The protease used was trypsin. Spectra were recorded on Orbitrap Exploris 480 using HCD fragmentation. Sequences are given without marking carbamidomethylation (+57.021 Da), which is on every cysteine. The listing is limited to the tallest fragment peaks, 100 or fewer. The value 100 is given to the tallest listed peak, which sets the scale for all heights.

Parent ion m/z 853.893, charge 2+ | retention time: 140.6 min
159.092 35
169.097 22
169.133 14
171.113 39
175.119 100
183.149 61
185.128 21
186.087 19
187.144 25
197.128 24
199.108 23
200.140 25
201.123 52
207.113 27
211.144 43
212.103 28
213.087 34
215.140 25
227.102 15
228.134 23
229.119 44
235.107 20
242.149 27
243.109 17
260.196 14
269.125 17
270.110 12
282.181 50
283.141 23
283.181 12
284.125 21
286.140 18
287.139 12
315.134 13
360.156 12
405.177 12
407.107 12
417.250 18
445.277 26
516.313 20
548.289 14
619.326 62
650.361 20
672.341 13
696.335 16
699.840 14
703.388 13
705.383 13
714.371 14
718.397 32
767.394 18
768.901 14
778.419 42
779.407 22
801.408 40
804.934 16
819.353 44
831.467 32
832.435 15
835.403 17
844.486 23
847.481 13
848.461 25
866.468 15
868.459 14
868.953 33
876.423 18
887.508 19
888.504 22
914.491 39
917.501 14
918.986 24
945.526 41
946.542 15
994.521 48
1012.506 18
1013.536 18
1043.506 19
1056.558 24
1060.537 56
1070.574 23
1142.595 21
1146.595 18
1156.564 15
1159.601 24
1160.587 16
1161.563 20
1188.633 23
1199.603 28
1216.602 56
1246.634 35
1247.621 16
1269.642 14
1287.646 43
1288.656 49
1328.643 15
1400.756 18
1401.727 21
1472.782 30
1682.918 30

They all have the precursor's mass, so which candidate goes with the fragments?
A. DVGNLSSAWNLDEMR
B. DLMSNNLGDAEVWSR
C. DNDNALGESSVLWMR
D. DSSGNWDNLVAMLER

D, that is, DSSGNWDNLVAMLER.

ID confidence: 99%
Peak annotations:
immonium W 159.092
y1 175.119
y2-17 287.139
y3 417.250
y4 548.289
y5 619.326
y6 718.397
y7 831.467
y8 945.526
y9-17 1043.506
y9 1060.537
y10 1246.634